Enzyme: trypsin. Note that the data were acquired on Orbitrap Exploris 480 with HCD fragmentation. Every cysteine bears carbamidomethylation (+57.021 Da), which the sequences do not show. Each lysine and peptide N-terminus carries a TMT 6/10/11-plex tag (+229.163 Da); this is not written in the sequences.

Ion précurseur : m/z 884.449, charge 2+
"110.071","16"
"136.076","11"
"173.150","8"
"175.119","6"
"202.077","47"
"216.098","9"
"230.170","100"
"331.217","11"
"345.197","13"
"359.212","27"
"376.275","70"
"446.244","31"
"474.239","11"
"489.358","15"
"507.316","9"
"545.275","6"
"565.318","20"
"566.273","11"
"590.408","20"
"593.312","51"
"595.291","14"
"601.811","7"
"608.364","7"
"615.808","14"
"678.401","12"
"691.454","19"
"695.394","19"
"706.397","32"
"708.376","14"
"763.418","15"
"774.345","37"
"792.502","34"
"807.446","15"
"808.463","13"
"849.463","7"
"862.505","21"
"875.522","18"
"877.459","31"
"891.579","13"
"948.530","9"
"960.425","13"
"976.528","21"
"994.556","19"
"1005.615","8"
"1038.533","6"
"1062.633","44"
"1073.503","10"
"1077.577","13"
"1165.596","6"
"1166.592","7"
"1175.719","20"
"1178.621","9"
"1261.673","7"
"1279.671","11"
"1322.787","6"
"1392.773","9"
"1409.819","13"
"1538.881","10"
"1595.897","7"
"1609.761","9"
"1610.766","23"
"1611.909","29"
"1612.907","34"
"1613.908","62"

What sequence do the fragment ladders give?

With m/z 884.449 and charge 2+, the precursor has a neutral mass of 1766.883 Da.

y series, C-terminal residue first, counted from water plus a proton (19.018):
y1 376.275: +357.257 = K(+229.16)
y2 507.316: +131.041 = M
y3 608.364: +101.048 = T
y4 695.394: +87.030 = S
y6 994.556: +299.162 = a gap (could be L/I + W, in either order)
Final y -> MH+: 773.33 = an unassigned stretch

Stepping through the b ions from the N-terminus, beginning from a proton (1.007):
b1 345.197: +344.190 = D with the terminal +229.16
b2 474.239: +129.042 = E
b3 545.275: +71.036 = A
b5 774.345: +229.070 = a gap (could be D + N, in either order)
b6 960.425: +186.080 = W
b7 1073.503: +113.078 = L/I

Partial sequence: DEA{229.070}WLSTMK. L = Leu or Ile.

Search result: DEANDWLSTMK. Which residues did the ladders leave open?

- ND: calculated 229.070, observed 229.070
Whole peptide: calculated 1766.891 Da, measured 1766.883.

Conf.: firm
Peak labels:
230.170 → intact tag
376.275 → y(1)
774.345 → b(5)
446.244 → a(2)
695.394 → y(4)
994.556 → y(6)
345.197 → b(1)
960.425 → b(6)
474.239 → b(2)
1073.503 → b(7)
507.316 → y(2)
608.364 → y(3)
545.275 → b(3)